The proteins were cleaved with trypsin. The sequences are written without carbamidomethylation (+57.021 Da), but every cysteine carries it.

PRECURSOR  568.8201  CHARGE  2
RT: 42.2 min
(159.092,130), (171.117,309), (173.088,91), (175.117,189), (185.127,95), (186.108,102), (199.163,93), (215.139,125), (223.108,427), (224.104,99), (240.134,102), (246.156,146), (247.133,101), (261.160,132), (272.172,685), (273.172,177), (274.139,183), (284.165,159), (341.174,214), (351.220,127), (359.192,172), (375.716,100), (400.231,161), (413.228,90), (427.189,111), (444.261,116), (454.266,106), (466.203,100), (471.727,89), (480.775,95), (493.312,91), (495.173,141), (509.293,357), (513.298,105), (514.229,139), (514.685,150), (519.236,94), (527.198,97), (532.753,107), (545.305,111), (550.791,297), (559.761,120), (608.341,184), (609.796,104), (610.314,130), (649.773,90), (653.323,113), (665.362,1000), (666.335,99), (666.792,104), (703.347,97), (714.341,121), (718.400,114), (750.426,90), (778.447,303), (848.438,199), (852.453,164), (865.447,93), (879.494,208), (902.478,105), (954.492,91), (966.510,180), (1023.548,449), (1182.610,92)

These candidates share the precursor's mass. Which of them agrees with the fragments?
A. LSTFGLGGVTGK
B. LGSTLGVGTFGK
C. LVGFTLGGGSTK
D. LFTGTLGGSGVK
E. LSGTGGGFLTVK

LGSTLGVGTFGK, listed as B. b and y ions matched: 1 for A, 6 for B, 1 for C, 3 for D and 4 for E.

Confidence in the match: 0.99
Ion assignments: 608.34 y6, 665.36 y7, 778.45 y8, 879.49 y9, 1023.55 y11, 359.19 b4, 240.13 b3-H2O, 454.27 b5-H2O